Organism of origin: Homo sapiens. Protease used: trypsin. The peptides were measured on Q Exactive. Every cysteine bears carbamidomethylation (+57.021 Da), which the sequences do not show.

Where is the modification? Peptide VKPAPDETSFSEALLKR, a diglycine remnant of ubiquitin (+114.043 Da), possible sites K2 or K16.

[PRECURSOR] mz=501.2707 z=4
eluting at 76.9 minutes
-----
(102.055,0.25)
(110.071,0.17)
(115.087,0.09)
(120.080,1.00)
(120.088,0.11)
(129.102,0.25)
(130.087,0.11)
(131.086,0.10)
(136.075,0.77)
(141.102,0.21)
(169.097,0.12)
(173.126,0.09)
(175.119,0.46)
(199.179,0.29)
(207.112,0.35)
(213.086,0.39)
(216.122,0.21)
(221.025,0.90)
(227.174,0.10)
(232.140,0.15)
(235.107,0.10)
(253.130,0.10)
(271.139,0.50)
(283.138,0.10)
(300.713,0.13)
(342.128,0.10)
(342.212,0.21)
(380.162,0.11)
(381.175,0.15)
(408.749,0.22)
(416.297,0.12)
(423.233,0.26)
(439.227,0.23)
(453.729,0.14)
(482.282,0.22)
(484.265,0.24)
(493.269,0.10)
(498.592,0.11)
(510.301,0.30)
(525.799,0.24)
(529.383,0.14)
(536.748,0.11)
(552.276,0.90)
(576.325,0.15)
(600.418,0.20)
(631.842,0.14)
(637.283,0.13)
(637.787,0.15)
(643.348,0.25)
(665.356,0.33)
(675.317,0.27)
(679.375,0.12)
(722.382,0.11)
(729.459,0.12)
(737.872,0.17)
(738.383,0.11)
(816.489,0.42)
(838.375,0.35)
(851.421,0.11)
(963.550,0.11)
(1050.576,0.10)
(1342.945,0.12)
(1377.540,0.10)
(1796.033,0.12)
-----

With the modification at K2, the peptide reads VK(gg)PAPDETSFSEALLKR. Placement on K2 fits b4+ at 510.301, y9++ at 525.799 and y7+ at 816.489; placement on K16 does not.

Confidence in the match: almost certain, 99%
Identified fragments: y1+ 175.119; y3+ 416.297; y4+ 529.383; y5+ 600.418; y5++ 300.713; y6+ 729.459; y7+ 816.489; y7++ 408.749; y8+ 963.550; y8++ 482.282; y9++ 525.799; y10++ 576.325; b2+ 342.212; b4+ 510.301; b6+ 722.382; b7+ 851.421; y11-H2O++ 631.842; y13-H2O++ 737.872; b4-NH3+ 493.269; internal PDE 342.128; internal PAPD 381.175; Imm-E 102.055; Imm-F 120.080